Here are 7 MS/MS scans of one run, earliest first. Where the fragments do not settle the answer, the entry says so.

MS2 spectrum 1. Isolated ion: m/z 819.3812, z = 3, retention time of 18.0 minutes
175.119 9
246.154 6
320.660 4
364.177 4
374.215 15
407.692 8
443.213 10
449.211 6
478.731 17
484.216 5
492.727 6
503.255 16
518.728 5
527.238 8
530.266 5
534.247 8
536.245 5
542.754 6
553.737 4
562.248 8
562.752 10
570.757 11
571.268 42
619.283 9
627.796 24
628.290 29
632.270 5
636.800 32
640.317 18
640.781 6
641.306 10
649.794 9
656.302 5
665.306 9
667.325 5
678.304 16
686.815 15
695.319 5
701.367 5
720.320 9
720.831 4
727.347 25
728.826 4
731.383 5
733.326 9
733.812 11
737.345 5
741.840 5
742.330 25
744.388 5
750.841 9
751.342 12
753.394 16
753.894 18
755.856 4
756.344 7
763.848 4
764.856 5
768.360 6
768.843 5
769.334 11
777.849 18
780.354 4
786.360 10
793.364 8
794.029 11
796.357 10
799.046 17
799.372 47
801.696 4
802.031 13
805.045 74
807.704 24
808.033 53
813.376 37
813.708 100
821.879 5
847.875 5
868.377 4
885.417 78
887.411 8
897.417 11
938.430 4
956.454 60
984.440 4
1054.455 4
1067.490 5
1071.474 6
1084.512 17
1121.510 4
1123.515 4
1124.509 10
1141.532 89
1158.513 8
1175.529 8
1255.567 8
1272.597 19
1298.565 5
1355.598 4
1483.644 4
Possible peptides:
- QSGTRHTESSSR(+0.98)GQAASSHEQAR (very likely, 90%)
Fragment assignments: 175.119 = y1 | 246.154 = y2 | 320.660 = y5(2+) | 364.177 = y6(2+) | 374.215 = y3 | 407.692 = y7(2+) | 443.213 = y8(2+) | 449.211 = b8(2+) | 478.731 = y9(2+) | 484.216 = b9-NH3(2+) | 492.727 = b9(2+) | 503.255 = y4 | 527.238 = b10-H2O(2+) | 530.266 = b5 | 534.247 = y10-NH3(2+) | 536.245 = b10(2+) | 542.754 = y10(2+) | 562.752 = y11-NH3(2+) | 570.757 = b11-H2O(2+) | 571.268 = y11(2+) | 640.317 = y5 | 641.306 = y12-NH3(2+) | 649.794 = b12-NH3(2+) | 667.325 = b6 | 678.304 = b13-NH3(2+) | 686.815 = b13(2+) | 727.347 = y6 | 741.840 = b14-H2O(2+) | 742.330 = b14-NH3(2+) | 750.841 = b14(2+) | 751.342 = b7-NH3 | 777.849 = b15-NH3(2+) | 780.354 = y15(2+) | 786.360 = b15(2+) | 813.376 = parent-H2O(3+) | 813.708 = parent-NH3(3+) | 821.879 = b16(2+) | 885.417 = y8 | 897.417 = b8 | 938.430 = y9-H2O | 956.454 = y9 | 984.440 = b9 | 1054.455 = b10-NH3 | 1067.490 = y10-NH3 | 1071.474 = b10 | 1084.512 = y10 | 1123.515 = y11-H2O | 1124.509 = y11-NH3 | 1141.532 = y11 | 1158.513 = b11 | 1298.565 = b12-NH3 | 1355.598 = b13-NH3 | 1483.644 = b14-NH3

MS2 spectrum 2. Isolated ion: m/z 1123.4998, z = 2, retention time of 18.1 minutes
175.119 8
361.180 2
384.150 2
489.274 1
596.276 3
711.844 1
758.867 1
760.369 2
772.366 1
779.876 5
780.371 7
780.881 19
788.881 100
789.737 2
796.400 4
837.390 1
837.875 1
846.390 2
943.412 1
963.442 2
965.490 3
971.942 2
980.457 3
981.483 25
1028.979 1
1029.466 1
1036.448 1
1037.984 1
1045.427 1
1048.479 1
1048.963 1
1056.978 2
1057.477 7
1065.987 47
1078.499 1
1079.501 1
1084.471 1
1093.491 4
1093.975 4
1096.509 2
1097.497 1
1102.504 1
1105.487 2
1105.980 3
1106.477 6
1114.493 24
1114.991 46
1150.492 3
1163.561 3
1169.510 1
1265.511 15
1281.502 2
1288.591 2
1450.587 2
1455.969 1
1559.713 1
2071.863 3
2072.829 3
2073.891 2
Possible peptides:
- DGNPGNDGPP(+15.99)GRDGQP(+15.99)GHKGER (likely, 75%)
- something unlisted (long shot, 25%)
Fragment assignments: 175.119 = y1 | 361.180 = y3 | 384.150 = b4 | 489.274 = y4 | 596.276 = internal-PP(+15.99)GRDG | 711.844 = y13(2+) | 760.369 = y14(2+) | 779.876 = y15-H2O(2+) | 780.371 = y15-NH3(2+) | 788.881 = y15(2+) | 796.400 = y7 | 837.390 = y16-H2O(2+) | 837.875 = y16-NH3(2+) | 846.390 = y16(2+) | 943.412 = b19(2+) | 971.942 = y19-NH3(2+) | 980.457 = y19(2+) | 981.483 = y9 | 1036.448 = b21(2+) | 1056.978 = y21-H2O(2+) | 1057.477 = y21-NH3(2+) | 1065.987 = y21(2+) | 1078.499 = y10-H2O | 1079.501 = y10-NH3 | 1096.509 = y10 | 1114.493 = parent-H2O(2+) | 1114.991 = parent-NH3(2+) | 1150.492 = b12 | 1265.511 = b13 | 1450.587 = b15 | 1559.713 = y15-NH3 | 2071.863 = b21

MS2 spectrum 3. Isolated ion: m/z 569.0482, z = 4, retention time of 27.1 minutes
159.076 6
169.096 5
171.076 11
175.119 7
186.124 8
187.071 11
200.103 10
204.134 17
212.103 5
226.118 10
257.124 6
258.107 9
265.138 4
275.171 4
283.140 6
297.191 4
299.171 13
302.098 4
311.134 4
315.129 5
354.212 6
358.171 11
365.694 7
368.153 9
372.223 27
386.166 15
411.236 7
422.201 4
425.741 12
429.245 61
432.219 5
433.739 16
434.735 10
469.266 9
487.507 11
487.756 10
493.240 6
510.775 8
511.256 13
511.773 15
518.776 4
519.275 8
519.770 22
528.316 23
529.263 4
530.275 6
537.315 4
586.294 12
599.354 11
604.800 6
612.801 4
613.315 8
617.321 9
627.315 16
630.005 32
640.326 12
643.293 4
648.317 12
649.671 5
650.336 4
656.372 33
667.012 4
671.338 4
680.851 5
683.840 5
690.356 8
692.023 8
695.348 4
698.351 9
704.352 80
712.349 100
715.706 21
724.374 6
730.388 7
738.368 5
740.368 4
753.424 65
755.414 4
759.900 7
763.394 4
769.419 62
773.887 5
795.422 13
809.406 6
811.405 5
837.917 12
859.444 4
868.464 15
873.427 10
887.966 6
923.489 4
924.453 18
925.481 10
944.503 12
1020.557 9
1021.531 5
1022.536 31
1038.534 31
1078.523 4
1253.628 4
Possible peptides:
- GAAGEP(+15.99)GKAGERGVP(+15.99)GPPGAVGPAGK (toss-up, 40%)
- GAAGEP(+15.99)GKAGERGVPGPP(+15.99)GAVGPAGK (long shot, 35%)
- something unlisted (long shot, 25%)
The doubt is over which residue is modified.
Fragment assignments (best match): 159.076 = internal-GE-CO | 169.096 = internal-PA | 171.076 = internal-P(+15.99)G | 186.124 = y2-H2O | 187.071 = internal-GE | 200.103 = b3 | 204.134 = y2 | 226.118 = internal-PGA | 257.124 = b4 | 258.107 = internal-AGE | 275.171 = y3 | 283.140 = internal-GPAG | 299.171 = internal-P(+15.99)GK | 354.212 = y4-H2O | 358.171 = a5 | 368.153 = b5-H2O | 372.223 = y4 | 386.166 = b5 | 422.201 = internal-P(+15.99)GPPG | 425.741 = y10(2+) | 429.245 = y5 | 493.240 = internal-P(+15.99)GPPGA | 510.775 = y12(2+) | 519.275 = y23(4+) | 528.316 = y6 | 599.354 = y7 | 627.315 = b14(2+) | 630.005 = y21(3+) | 656.372 = y8 | 667.012 = b23(3+) | 683.840 = b15(2+) | 692.023 = y23(3+) | 712.349 = b16(2+) | 715.706 = y24(3+) | 753.424 = y9 | 759.900 = y17(2+) | 795.422 = y18(2+) | 809.406 = b18(2+) | 837.917 = b19(2+) | 873.427 = b20(2+) | 944.503 = y21(2+) | 1020.557 = y12 | 1253.628 = b14

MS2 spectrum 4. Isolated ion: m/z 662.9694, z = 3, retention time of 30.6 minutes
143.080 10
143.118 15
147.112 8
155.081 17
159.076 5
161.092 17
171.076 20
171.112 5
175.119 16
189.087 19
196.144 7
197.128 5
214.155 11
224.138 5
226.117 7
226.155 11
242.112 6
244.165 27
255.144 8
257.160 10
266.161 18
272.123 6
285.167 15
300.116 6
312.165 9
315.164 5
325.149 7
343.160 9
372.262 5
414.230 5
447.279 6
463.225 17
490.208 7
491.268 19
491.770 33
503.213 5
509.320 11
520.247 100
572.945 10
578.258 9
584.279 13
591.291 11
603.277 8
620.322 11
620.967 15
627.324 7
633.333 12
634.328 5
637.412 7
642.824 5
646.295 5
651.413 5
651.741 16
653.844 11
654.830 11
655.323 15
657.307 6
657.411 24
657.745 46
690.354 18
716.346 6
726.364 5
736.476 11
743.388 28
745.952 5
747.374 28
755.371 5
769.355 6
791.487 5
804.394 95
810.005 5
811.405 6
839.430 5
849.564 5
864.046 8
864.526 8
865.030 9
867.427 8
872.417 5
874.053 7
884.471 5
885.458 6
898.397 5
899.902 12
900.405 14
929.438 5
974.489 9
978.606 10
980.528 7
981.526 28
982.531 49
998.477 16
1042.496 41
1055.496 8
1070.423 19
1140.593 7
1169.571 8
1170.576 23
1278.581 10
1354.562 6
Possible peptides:
- TSSSSMKGSC(+57.02)GIGGGIGGGSSR (near certain, 99%)
Fragment assignments: 161.092 = a2 | 171.076 = b2-H2O | 175.119 = y1 | 189.087 = b2 | 463.225 = y5 | 520.247 = y6 | 633.333 = y7 | 690.354 = y8 | 747.374 = y9 | 769.355 = y17(2+) | 804.394 = y10 | 899.902 = y20(2+) | 900.405 = y20(2+) 13C | 974.489 = y12 | 1070.423 = b11 | 1278.581 = y15 | 1354.562 = b15

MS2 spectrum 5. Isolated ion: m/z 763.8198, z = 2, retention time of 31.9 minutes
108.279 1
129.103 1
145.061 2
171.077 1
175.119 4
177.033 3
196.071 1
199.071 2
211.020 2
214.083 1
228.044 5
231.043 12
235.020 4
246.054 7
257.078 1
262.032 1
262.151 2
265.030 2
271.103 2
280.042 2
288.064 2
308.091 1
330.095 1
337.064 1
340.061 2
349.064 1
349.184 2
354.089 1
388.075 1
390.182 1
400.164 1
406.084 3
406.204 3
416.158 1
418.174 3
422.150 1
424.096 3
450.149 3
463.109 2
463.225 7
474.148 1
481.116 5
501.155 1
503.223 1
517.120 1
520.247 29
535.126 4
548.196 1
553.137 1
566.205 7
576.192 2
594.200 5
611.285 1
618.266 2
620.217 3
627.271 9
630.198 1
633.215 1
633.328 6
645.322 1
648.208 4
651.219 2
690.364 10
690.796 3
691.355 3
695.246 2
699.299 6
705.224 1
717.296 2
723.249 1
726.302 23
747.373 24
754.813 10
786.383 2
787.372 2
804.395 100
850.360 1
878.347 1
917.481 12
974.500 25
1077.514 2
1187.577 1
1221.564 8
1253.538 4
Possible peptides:
- GSC(+305.07)GIGGGIGGGSSR (very likely, 90%)
Fragment assignments: 145.061 = b2 | 175.119 = y1 | 262.151 = y2 | 349.184 = y3 | 406.204 = y4 | 463.225 = y5 | 503.223 = y6-NH3 | 520.247 = y6 | 535.126 = b3-H2O | 553.137 = b3 | 633.328 = y7 | 695.246 = a5 | 723.249 = b5 | 726.302 = y14-H2O(2+) | 747.373 = y9 | 754.813 = parent-H2O(2+) | 786.383 = y10-H2O | 787.372 = y10-NH3 | 804.395 = y10 | 917.481 = y11 | 974.500 = y12

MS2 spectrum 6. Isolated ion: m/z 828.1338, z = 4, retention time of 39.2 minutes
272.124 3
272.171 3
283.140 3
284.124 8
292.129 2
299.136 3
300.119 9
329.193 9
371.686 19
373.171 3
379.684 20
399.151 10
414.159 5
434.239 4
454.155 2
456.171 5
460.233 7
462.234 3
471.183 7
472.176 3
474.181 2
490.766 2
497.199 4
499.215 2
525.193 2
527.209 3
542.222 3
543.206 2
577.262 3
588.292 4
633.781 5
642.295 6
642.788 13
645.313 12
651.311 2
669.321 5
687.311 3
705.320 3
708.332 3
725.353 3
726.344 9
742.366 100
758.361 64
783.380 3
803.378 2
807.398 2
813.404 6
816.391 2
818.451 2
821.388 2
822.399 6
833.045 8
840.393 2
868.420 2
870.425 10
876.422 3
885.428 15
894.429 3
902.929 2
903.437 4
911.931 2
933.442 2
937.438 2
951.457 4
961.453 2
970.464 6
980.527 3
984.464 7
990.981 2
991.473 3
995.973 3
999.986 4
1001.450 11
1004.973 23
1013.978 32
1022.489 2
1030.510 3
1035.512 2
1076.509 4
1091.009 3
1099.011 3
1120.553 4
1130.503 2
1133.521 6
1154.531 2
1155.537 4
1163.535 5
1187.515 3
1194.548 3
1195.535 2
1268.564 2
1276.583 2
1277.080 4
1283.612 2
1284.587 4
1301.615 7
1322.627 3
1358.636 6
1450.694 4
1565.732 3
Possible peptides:
- GFSGLDGAKGDAGPAGPKGEP(+15.99)GSP(+15.99)GENGAPGQMGPR (likely, 70%)
- something unlisted (long shot, 30%)
Fragment assignments: 272.171 = y2 | 283.140 = internal-PGQ | 292.129 = b3 | 300.119 = internal-GEP(+15.99) | 329.193 = y3 | 371.686 = y7(2+) | 373.171 = internal-SGLD | 414.159 = internal-P(+15.99)GEN | 434.239 = a5 | 460.233 = y4 | 462.234 = b5 | 471.183 = internal-P(+15.99)GENG | 542.222 = internal-P(+15.99)GENGA | 577.262 = b6 | 588.292 = y5 | 633.781 = y13-NH3(2+) | 642.295 = y13(2+) | 645.313 = y6 | 651.311 = b15(2+) | 687.311 = b8-H2O | 705.320 = b8 | 726.344 = y23(3+) | 742.366 = y7 | 813.404 = y8 | 816.391 = b9-NH3 | 833.045 = b28(3+) | 870.425 = y9 | 876.422 = b20-H2O(2+) | 885.428 = b20(2+) | 933.442 = b21-NH3(2+) | 961.453 = b22-H2O(2+) | 970.464 = b22(2+) | 984.464 = y10 | 1013.978 = b23(2+) | 1076.509 = b12 | 1099.011 = b25(2+) | 1133.521 = b13 | 1154.531 = b26-H2O(2+) | 1163.535 = b26(2+) | 1283.612 = b15-H2O | 1284.587 = b29(2+) | 1301.615 = b15 | 1358.636 = b16

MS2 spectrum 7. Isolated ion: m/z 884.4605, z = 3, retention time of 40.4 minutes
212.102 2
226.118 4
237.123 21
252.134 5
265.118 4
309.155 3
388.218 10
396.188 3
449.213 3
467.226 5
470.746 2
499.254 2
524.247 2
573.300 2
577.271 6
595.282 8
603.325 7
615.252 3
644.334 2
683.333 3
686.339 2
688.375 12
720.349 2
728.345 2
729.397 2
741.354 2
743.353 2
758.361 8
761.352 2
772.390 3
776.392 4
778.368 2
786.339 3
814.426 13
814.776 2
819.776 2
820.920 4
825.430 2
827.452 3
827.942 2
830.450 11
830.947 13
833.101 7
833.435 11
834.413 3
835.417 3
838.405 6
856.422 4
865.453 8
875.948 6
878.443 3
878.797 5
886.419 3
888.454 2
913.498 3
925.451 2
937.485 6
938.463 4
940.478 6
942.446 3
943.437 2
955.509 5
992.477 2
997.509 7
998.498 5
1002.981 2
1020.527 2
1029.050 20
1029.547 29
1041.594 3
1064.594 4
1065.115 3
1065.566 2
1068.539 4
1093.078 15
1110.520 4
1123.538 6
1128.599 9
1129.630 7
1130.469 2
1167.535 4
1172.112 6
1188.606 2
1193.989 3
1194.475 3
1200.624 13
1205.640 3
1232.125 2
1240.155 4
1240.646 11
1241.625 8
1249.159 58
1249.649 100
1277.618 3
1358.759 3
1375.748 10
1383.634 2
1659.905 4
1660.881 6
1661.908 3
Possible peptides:
- GPPGSAGAPGKDGLNGLP(+15.99)GPIGPP(+15.99)GP(+15.99)RGR (long shot, 15%)
- GPPGSAGAPGKDGLNGLP(+15.99)GPIGP(+15.99)P(+15.99)GPRGR (long shot, 15%)
- something unlisted (likely, 70%)
The doubt is over which residue is modified.
Fragment assignments (best match): 226.118 = internal-GAP | 252.134 = b3 | 309.155 = b4 | 396.188 = b5 | 449.213 = b6-H2O | 467.226 = b6 | 524.247 = b7 | 577.271 = b8-H2O | 595.282 = b8 | 603.325 = y12(2+) | 688.375 = y14(2+) | 825.430 = y8 | 830.450 = y17(2+) | 830.947 = y17(2+) 13C | 833.101 = y27(3+) | 833.435 = y27(3+) 13C | 865.453 = y28(3+) | 992.477 = b12 | 1020.527 = y21-NH3(2+) | 1029.050 = y21(2+) | 1029.547 = y21(2+) 13C | 1093.078 = y23(2+) | 1128.599 = y24(2+) | 1172.112 = y25(2+) | 1188.606 = y12-NH3 | 1200.624 = y26(2+) | 1205.640 = y12 | 1240.155 = y27-H2O(2+) | 1240.646 = y27-NH3(2+) | 1249.159 = y27(2+) | 1375.748 = y14 | 1659.905 = y17

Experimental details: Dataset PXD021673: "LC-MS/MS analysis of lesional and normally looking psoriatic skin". Taxon: Homo sapiens. Experimental condition: material: healthy skin; clinical group: healthy volunteer. Enzyme: trypsin. Instrument = Q Exactive; fragmentation = HCD.